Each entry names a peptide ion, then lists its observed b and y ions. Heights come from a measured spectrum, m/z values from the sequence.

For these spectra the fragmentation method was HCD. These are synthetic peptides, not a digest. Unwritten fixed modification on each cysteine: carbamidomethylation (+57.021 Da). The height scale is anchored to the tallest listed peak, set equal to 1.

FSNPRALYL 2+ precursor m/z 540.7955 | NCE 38
132.102;0.27 [y1],
235.108;0.12 [b2],
295.165;0.18 [y2],
301.656;0.02 [b5++],
349.151;0.02 [b3],
602.305;0.15 [b5],
635.388;0.06 [y5],
673.342;0.23 [b6],
732.440;1.00 [y6],
786.426;0.40 [b7],
846.483;0.53 [y7],
933.515;0.59 [y8],
949.489;0.12 [b8]

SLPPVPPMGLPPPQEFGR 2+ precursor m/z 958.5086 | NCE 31
175.119;0.02 [y1],
201.123;0.03 [b2],
298.176;0.02 [b3],
379.209;0.02 [y3],
395.229;0.03 [b4],
494.297;0.04 [b5],
591.350;0.01 [b6],
663.337;0.03 [y12++],
711.864;0.69 [y13++],
733.363;0.01 [y6],
830.416;0.04 [y7],
858.451;1.00 [y16++],
927.468;0.37 [y8],
989.549;0.03 [b10],
1040.552;0.02 [y9],
1097.574;0.05 [y10],
1228.614;0.02 [y11],
1325.667;0.05 [y12],
1422.720;0.32 [y13],
1618.841;0.02 [y15]

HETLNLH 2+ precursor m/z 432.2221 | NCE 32
156.077;1.00 [y1],
267.109;0.39 [b2],
269.161;0.12 [y2],
368.156;0.05 [b3],
383.204;0.07 [y3],
481.241;0.06 [b4],
595.283;0.23 [b5],
597.336;0.08 [y5],
708.367;0.14 [b6],
726.378;0.07 [y6]

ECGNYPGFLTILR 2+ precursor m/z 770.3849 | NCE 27
175.119;0.03 [y1],
288.203;0.05 [y2],
290.081;0.07 [b2],
347.102;0.01 [b3],
401.287;0.03 [y3],
458.784;0.07 [y8++],
461.145;0.05 [b4],
502.335;0.08 [y4],
540.316;0.03 [y9++],
615.419;0.08 [y5],
624.208;0.11 [b5],
705.864;0.01 [y12++],
762.487;0.03 [y6],
819.509;0.08 [y7],
916.561;1.00 [y8],
1079.625;0.10 [y9],
1193.668;0.03 [y10],
1250.689;0.10 [y11]

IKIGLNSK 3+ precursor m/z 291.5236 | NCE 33
147.113;0.65 [y1],
234.145;1.00 [y2],
242.186;0.10 [b2],
348.188;0.62 [y3],
412.292;0.09 [b4],
461.272;0.14 [y4],
518.293;0.87 [y5],
631.377;0.41 [y6]

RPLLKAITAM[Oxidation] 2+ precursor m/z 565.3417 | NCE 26
166.053;1.00 [y1],
237.090;0.78 [y2],
254.161;0.03 [b2],
338.138;0.66 [y3],
340.234;0.03 [b6++],
367.245;0.05 [b3],
396.776;0.06 [b7++],
447.300;0.21 [b8++],
451.222;0.13 [y4],
480.329;0.21 [b4],
482.819;1.00 [b9++],
487.291;0.04 [y9++],
522.259;0.13 [y5],
608.424;0.27 [b5],
650.354;0.06 [y6],
679.461;0.25 [b6],
792.545;0.87 [b7],
893.593;0.45 [b8],
964.630;0.47 [b9],
973.575;0.21 [y9]

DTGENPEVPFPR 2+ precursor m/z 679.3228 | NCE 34
175.119;0.13 [y1],
217.082;0.13 [b2],
272.172;0.14 [y2],
274.103;0.04 [b3],
403.146;0.10 [b4],
419.240;0.04 [y3],
421.232;0.14 [y7++],
478.253;0.02 [y8++],
516.293;0.92 [y4],
517.189;0.07 [b5],
615.361;0.33 [y5],
743.284;0.02 [b7],
744.404;0.09 [y6],
841.457;1.00 [y7],
955.500;0.24 [y8],
1084.542;0.03 [y9],
1141.564;0.06 [y10]

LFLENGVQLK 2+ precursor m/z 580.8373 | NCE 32
147.113;0.08 [y1],
260.197;0.10 [y2],
261.160;0.89 [b2],
374.244;0.06 [b3],
388.255;0.19 [y3],
450.761;0.04 [y8++],
487.324;0.05 [y4],
503.286;0.02 [b4],
524.295;0.02 [y9++],
544.345;0.19 [y5],
658.388;0.50 [y6],
787.431;0.64 [y7],
900.515;1.00 [y8],
1047.583;0.17 [y9]